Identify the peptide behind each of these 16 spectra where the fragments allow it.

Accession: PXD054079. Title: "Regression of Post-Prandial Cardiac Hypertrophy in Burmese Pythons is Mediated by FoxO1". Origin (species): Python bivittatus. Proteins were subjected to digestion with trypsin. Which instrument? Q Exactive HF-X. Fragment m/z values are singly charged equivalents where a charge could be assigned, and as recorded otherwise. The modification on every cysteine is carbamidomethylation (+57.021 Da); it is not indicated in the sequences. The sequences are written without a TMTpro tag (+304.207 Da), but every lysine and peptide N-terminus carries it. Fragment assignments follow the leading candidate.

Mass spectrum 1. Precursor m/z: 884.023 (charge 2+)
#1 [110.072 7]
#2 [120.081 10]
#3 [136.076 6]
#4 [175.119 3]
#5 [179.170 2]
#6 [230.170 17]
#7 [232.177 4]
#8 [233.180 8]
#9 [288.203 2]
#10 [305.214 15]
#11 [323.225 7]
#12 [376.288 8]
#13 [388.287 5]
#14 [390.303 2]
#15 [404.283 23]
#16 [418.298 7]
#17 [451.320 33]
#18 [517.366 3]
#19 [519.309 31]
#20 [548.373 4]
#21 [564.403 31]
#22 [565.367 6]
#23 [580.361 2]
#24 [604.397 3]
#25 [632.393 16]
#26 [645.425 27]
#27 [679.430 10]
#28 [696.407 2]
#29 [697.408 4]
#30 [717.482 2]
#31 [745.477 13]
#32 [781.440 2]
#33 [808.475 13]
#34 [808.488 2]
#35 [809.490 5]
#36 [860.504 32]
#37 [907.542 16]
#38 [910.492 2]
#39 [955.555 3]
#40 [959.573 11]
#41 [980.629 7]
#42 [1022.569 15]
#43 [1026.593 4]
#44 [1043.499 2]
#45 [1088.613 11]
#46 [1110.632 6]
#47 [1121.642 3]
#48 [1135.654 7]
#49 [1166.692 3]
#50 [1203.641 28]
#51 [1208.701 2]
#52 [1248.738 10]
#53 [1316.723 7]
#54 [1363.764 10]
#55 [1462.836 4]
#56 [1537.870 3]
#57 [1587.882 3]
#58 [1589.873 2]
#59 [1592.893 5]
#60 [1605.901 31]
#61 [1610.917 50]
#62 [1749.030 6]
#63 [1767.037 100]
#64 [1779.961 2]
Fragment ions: -
Peptide matches: unidentified

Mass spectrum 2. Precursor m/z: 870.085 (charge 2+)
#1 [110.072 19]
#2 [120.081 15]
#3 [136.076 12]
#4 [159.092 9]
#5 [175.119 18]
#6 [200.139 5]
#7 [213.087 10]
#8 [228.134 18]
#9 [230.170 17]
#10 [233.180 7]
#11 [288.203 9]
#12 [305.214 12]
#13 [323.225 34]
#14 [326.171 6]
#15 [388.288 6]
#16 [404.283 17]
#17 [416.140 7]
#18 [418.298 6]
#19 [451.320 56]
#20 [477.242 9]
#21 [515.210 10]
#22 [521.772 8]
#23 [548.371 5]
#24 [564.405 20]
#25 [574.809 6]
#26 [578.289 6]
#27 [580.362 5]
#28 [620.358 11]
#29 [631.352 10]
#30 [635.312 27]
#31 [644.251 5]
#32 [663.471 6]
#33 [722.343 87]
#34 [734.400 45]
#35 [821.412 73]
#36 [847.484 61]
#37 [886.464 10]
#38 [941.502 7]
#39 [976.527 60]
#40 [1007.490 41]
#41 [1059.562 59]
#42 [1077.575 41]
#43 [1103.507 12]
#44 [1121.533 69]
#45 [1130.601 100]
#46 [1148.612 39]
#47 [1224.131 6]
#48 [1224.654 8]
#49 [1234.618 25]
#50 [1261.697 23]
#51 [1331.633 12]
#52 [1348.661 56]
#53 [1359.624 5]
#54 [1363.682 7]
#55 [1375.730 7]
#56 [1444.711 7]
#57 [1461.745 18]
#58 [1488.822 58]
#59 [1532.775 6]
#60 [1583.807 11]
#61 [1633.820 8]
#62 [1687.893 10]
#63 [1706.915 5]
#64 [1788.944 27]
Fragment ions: -
Peptide matches: not identified

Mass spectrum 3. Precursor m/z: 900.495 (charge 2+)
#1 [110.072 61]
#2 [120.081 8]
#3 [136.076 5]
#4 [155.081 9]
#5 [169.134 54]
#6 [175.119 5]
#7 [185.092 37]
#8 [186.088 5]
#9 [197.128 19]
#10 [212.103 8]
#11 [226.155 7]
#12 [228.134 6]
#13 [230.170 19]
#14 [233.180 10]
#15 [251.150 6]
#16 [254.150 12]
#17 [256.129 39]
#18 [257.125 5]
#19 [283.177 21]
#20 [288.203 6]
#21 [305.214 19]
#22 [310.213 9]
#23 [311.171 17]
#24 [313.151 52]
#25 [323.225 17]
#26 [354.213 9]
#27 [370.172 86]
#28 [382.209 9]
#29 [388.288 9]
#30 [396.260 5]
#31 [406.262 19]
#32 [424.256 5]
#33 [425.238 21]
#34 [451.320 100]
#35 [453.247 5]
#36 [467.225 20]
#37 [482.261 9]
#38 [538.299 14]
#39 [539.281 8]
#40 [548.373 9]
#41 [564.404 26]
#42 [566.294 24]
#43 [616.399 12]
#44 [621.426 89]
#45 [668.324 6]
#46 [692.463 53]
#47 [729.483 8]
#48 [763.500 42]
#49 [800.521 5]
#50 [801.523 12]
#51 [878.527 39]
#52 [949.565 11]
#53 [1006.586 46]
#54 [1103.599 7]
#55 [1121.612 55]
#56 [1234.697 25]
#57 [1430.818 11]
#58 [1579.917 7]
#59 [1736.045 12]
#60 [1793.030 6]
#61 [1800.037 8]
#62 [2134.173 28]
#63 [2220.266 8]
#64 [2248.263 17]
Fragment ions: 305.214 (whole tag), 451.320 (y1), 538.299 (a2), 564.404 (y2), 566.294 (b2), 692.463 (y3), 949.565 (y5), 1103.599 (y7-H2O), 1121.612 (y7), 1234.697 (y8)
Peptide matches:
* NM[Oxidation]LGDQEQLK (prob. 0.40)
* NLM[Oxidation]GDQEQLK (prob. 0.25)

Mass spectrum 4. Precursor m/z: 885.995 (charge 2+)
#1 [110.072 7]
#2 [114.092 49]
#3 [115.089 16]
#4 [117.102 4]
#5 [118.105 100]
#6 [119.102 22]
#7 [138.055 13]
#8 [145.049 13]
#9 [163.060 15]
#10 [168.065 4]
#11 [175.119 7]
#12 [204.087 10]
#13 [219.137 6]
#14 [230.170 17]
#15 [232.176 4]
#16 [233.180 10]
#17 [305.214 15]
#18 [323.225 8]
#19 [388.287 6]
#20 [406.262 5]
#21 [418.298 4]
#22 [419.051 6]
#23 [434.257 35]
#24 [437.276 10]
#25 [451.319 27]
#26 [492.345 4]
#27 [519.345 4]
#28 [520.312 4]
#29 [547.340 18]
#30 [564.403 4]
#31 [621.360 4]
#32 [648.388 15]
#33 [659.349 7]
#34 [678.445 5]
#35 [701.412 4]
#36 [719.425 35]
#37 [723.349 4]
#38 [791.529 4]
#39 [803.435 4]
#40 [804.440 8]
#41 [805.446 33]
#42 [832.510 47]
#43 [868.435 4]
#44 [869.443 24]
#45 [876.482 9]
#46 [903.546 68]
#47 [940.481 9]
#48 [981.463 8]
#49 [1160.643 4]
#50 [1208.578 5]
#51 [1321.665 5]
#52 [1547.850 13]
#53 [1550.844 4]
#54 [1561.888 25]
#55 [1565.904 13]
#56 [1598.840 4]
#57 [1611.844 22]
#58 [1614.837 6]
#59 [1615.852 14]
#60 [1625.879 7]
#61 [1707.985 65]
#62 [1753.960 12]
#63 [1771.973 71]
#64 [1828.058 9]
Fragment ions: -
Peptide matches: no confident match

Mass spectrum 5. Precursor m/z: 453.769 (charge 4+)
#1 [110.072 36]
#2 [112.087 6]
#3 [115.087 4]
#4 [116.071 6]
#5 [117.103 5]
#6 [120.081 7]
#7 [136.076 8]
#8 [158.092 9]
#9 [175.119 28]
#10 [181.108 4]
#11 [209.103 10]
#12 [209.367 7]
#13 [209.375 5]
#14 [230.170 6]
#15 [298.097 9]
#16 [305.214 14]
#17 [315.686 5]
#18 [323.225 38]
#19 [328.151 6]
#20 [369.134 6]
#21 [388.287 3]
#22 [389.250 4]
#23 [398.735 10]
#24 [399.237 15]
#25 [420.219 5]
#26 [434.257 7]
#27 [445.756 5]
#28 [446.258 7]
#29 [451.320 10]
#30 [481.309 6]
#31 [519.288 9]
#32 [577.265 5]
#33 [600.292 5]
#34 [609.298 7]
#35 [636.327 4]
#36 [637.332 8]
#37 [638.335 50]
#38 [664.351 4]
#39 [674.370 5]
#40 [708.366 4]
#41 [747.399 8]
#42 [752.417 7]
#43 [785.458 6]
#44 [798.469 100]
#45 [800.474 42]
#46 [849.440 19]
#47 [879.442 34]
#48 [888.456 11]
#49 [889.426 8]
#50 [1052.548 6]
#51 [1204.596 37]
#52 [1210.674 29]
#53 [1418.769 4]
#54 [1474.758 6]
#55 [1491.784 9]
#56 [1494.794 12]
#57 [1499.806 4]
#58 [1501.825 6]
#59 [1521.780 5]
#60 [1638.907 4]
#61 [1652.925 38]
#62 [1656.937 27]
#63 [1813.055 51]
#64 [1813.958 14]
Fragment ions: -
Peptide matches: no peptide assigned

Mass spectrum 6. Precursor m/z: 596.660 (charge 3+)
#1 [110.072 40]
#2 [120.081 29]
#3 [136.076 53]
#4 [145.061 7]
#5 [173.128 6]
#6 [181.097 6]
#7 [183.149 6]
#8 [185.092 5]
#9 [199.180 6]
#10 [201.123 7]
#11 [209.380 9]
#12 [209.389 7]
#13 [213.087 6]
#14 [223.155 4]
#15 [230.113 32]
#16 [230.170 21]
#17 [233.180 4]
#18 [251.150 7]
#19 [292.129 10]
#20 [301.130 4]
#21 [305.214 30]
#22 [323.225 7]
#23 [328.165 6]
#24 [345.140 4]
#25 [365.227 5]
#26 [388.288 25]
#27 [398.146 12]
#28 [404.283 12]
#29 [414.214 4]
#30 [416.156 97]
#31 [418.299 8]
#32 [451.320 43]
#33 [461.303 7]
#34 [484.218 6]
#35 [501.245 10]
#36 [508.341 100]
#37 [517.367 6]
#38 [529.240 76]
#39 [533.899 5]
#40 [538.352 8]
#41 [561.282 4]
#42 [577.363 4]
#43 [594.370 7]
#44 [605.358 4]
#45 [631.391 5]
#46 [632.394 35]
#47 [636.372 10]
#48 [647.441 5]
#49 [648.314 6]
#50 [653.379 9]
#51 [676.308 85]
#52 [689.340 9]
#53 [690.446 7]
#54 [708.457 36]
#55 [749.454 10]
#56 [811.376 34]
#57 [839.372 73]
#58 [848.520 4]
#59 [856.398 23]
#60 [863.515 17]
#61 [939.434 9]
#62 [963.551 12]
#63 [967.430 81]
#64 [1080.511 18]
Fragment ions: -
Peptide matches: unidentified

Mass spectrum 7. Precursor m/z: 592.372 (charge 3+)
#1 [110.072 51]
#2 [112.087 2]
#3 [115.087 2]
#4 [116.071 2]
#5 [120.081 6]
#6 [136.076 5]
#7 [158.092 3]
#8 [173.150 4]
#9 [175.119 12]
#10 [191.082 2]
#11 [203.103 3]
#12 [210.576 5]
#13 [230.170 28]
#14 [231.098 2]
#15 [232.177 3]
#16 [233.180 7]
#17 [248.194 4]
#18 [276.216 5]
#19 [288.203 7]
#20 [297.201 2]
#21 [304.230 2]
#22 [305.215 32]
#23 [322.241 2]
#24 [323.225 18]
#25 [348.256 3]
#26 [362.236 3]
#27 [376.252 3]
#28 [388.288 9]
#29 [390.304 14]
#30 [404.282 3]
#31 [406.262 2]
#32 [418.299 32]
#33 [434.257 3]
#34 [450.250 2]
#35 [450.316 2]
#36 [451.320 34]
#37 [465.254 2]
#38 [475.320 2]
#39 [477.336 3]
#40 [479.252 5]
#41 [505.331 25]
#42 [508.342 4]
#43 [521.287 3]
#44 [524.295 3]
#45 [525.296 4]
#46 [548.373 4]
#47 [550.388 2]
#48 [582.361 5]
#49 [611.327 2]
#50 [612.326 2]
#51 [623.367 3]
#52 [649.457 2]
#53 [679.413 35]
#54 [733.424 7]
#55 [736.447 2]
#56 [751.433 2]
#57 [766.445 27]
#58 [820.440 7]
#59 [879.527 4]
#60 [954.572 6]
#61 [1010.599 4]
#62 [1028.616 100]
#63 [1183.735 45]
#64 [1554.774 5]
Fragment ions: -
Peptide matches: no peptide assigned

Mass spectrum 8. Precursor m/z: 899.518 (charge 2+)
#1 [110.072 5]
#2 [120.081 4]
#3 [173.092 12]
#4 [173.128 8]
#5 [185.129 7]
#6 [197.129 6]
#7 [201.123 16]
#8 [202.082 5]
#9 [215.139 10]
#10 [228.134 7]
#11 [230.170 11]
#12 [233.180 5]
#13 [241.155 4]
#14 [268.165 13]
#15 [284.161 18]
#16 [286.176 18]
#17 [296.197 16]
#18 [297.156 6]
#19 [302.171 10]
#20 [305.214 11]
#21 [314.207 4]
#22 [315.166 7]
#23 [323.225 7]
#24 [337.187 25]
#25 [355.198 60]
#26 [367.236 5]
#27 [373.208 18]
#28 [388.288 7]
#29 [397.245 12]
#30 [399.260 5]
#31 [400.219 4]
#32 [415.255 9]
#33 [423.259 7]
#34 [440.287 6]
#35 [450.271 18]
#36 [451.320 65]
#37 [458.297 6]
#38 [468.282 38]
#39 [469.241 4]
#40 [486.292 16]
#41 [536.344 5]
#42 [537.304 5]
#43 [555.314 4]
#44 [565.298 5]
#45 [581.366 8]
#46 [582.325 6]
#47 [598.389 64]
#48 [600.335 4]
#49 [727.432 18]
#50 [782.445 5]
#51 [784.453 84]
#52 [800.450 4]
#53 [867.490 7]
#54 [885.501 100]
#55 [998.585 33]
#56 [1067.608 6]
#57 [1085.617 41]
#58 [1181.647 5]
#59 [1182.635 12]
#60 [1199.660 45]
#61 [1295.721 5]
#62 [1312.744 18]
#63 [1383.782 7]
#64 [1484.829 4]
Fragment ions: -
Peptide matches: no reliable match

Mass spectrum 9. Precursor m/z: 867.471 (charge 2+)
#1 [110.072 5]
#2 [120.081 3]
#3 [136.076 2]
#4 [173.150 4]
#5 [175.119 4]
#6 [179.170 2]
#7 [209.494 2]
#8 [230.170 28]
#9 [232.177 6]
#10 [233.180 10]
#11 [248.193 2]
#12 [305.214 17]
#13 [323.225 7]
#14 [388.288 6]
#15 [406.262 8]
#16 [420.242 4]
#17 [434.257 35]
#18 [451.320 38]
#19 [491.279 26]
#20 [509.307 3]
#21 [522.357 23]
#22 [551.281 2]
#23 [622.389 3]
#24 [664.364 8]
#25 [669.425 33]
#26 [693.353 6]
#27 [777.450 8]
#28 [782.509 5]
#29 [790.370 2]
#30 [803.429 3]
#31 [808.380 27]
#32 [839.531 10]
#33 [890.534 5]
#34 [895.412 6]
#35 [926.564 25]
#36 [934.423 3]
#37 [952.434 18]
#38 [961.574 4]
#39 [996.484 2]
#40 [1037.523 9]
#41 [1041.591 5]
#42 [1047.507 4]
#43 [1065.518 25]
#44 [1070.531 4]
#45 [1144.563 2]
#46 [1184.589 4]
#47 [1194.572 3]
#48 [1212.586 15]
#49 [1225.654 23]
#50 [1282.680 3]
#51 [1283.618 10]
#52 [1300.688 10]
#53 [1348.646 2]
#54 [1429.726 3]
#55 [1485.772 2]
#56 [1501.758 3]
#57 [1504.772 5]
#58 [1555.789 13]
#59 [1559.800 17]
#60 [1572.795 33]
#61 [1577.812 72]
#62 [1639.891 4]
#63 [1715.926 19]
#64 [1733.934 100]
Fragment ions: 120.081 (immonium F), 305.214 (whole tag), 406.262 (b1), 451.320 (y1), 522.357 (y2), 669.425 (y3), 1037.523 (a7), 1047.507 (b7-H2O), 1065.518 (b7), 1184.589 (a8), 1194.572 (b8-H2O), 1212.586 (b8), 1283.618 (b9), 1733.934 (p)
Peptide matches:
* TADAWESFAK (prob. 0.45)

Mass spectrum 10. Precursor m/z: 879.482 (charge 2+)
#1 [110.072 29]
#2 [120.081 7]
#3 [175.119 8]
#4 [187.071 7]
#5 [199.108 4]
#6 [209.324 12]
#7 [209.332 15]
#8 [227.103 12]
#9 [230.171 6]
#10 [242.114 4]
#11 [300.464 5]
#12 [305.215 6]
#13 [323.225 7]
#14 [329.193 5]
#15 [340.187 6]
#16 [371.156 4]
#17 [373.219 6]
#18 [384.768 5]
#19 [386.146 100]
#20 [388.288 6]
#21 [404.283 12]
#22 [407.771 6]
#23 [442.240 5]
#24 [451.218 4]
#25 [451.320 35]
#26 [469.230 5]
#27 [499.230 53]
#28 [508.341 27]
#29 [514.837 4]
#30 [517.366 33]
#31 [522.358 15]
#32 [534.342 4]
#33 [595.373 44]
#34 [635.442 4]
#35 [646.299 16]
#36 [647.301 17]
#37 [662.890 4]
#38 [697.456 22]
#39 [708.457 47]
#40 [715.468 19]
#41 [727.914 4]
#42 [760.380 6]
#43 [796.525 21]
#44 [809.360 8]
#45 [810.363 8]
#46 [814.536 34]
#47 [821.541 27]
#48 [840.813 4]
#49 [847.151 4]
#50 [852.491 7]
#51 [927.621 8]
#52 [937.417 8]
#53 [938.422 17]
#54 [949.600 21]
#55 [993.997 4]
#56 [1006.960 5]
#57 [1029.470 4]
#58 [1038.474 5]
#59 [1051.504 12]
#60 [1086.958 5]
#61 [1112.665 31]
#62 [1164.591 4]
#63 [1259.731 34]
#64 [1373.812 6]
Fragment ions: -
Peptide matches: not identified

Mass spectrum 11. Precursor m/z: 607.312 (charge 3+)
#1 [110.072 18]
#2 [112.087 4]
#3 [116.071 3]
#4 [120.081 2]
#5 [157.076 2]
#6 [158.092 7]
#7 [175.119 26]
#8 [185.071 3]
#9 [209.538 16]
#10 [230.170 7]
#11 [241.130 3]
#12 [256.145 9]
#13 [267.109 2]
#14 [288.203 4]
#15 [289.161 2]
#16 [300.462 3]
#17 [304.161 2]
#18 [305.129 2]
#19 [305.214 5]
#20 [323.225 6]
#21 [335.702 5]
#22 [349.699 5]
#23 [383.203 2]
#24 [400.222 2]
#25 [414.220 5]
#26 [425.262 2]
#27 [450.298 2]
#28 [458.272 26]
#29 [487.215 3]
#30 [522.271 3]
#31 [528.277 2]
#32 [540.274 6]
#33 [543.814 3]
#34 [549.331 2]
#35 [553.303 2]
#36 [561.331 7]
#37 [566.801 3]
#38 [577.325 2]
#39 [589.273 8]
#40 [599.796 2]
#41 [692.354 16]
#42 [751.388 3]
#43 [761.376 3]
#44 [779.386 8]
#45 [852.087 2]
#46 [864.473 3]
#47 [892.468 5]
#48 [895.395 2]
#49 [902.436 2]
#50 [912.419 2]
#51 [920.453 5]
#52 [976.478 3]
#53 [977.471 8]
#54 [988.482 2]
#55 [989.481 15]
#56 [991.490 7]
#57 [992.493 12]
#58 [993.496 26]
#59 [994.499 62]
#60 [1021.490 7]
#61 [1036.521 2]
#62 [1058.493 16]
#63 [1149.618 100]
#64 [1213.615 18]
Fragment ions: -
Peptide matches: no confident match

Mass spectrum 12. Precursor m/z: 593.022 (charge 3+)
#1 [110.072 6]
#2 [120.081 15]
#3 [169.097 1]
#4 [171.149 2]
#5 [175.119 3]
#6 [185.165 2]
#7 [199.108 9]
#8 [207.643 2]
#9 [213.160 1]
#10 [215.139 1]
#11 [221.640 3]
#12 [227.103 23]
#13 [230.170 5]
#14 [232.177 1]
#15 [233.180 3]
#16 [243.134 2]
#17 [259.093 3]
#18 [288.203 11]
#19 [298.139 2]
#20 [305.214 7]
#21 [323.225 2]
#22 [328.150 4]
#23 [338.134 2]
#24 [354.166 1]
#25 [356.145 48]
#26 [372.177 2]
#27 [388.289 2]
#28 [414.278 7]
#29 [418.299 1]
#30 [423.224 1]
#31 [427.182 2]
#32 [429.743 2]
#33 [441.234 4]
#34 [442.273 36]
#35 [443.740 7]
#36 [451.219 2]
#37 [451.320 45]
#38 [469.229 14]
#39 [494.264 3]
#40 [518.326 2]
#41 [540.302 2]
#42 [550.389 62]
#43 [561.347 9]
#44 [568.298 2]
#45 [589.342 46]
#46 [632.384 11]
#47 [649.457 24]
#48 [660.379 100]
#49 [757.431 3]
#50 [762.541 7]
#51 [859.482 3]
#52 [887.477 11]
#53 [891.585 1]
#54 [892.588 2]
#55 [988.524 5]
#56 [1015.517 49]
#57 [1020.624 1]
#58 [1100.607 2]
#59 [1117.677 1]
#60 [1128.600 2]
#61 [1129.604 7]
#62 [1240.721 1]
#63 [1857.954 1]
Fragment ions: -
Peptide matches: unidentified

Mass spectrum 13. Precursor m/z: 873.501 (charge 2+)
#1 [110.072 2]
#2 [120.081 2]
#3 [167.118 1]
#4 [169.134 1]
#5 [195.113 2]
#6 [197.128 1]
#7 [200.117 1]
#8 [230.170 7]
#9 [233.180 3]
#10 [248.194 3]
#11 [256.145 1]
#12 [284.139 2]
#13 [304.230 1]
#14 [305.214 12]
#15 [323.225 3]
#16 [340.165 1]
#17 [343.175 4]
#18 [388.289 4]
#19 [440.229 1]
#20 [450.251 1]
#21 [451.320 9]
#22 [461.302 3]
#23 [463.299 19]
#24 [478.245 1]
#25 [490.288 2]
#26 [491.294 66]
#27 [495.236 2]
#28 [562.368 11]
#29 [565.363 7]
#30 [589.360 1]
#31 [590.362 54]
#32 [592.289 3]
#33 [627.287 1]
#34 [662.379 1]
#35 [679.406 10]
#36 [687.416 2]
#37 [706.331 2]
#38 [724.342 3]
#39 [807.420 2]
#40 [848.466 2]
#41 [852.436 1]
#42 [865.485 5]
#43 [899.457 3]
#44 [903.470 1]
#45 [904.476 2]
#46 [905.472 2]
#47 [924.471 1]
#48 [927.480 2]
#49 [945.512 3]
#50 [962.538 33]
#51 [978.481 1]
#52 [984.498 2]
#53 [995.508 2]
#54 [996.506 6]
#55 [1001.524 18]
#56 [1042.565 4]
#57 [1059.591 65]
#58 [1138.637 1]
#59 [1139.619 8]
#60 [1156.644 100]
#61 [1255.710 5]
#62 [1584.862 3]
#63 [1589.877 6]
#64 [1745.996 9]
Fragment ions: 167.118 (int PP-CO), 169.134 (int VP-CO), 195.113 (int PP), 197.128 (int VP), 256.145 (int PW-CO), 284.139 (int PW), 305.214 (whole tag), 451.320 (y1), 463.299 (a1), 478.245 (int PPPW), 491.294 (b1), 495.236 (int PPWN), 562.368 (a2), 565.363 (y2), 590.362 (b2), 592.289 (int PPPWN), 662.379 (y3-NH3), 679.406 (y3), 687.416 (b3), 706.331 (int PPPWNN), 848.466 (y4-NH3), 865.485 (y4), 945.512 (y5-NH3), 962.538 (y5), 1042.565 (y6-NH3), 1059.591 (y6), 1139.619 (y7-NH3), 1156.644 (y7), 1255.710 (y8), 1745.996 (p)
Peptide matches:
* WVPPPWNNK (prob. 0.99)

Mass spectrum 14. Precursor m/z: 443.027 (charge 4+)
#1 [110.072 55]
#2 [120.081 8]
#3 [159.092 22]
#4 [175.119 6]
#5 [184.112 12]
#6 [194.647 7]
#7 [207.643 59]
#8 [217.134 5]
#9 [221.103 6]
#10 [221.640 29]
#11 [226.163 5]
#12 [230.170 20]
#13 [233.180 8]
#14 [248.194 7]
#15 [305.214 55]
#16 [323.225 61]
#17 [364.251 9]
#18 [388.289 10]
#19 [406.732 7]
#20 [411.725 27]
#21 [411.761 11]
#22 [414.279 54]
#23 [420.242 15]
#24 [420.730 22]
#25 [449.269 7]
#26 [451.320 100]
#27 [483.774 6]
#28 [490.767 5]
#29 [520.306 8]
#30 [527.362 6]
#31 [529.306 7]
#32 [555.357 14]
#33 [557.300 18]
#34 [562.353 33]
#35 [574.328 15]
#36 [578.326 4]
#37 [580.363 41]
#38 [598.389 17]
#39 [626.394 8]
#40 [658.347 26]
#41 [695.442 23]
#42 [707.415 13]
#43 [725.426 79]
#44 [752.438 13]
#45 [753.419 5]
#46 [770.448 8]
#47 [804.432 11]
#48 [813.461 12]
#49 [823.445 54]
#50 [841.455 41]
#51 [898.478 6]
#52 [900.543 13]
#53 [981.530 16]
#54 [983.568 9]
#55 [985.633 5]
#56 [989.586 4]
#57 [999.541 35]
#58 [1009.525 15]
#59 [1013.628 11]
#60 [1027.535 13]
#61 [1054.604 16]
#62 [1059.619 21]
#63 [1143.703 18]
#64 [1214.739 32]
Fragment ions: 110.072 (immonium H), 226.163 (y1(2+)), 305.214 (whole tag), 451.320 (y1), 527.362 (a2), 555.357 (b2), 562.353 (y2-H2O), 580.363 (y2), 626.394 (b3), 1143.703 (y4), 1214.739 (y5)
Peptide matches:
* LHAMKEK (prob. 0.30)

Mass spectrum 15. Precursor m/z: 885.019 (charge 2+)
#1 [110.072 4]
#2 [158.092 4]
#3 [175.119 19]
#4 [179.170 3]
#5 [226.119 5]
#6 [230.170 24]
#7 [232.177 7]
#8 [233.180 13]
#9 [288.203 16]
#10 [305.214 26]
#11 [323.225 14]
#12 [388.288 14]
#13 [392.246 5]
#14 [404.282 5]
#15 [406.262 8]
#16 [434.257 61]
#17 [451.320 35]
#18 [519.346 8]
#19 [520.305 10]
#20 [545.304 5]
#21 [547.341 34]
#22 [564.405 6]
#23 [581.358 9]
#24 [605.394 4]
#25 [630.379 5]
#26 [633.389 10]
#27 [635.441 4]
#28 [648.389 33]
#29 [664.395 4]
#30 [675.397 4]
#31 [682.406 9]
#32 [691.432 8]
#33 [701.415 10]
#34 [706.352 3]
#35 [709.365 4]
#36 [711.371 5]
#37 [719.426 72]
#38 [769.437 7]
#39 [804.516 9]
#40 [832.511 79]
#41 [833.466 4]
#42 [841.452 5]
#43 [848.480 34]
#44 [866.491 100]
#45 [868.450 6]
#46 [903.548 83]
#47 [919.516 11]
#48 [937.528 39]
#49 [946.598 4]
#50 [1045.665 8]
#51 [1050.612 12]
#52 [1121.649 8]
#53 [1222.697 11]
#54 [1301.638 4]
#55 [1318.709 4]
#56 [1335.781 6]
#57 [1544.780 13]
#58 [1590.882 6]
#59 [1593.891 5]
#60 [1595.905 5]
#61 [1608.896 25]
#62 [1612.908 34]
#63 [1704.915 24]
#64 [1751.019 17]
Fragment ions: -
Peptide matches: no confident match

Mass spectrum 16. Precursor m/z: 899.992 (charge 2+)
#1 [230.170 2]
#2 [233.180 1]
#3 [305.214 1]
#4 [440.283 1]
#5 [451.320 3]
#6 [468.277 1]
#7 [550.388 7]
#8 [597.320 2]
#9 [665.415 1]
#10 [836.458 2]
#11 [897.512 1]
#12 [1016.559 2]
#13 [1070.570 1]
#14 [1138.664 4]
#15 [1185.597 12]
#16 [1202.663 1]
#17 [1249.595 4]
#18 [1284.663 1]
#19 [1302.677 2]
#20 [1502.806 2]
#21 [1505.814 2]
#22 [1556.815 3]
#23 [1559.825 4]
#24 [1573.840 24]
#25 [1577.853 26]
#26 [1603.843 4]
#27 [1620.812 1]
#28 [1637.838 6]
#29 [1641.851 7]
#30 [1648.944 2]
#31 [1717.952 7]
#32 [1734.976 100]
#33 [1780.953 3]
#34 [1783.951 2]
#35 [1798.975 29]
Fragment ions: 305.214 (whole tag), 440.283 (a1), 451.320 (y1), 468.277 (b1), 550.388 (y2), 597.320 (b2), 665.415 (y3), 836.458 (b4-CH4SO), 1070.570 (b6-CH4SO), 1138.664 (y7-CH4SO), 1185.597 (b7-CH4SO), 1202.663 (y7), 1249.595 (b7), 1284.663 (b8-CH4SO), 1798.975 (p)
Peptide matches:
* YEM[Oxidation]RPHDVK (prob. 0.85)